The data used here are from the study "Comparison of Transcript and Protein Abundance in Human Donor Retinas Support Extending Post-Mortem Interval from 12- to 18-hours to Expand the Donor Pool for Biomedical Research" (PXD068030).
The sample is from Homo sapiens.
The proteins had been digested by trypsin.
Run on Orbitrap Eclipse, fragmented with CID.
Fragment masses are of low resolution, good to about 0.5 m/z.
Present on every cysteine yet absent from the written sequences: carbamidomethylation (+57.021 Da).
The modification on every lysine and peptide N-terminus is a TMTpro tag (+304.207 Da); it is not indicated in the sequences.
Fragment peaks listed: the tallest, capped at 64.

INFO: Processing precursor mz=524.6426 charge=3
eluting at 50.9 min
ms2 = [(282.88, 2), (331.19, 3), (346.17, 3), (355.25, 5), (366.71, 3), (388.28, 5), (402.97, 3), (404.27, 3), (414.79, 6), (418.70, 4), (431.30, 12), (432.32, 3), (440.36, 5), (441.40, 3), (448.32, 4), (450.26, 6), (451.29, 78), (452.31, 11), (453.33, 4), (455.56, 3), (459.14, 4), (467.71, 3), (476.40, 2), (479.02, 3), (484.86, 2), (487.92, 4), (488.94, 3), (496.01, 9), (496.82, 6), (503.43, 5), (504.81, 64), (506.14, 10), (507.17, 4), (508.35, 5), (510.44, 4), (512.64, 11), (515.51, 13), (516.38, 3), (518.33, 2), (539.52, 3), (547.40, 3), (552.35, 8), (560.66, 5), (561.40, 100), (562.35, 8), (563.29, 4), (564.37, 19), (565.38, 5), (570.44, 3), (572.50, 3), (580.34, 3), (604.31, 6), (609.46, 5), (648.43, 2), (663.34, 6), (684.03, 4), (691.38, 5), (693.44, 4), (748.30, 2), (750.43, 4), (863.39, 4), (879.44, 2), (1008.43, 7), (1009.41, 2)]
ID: ASSLSEELK
Certainty: moderate, 70%
Also possible: another sequence or form - very weak, 30%
Measured neutral mass: 1570.906 Da
Peaks accounted for: {"451.29": "y1", "564.37": "y2", "693.44": "y3", "663.34": "b4", "750.43": "b5", "879.44": "b6", "1008.43": "b7", "504.81": "b7²⁺", "561.40": "b8²⁺", "431.30": "b6-H2O²⁺", "496.01": "b7-H2O²⁺", "452.31": "y1 iso1", "565.38": "y2 iso1", "1009.41": "b7 iso1"}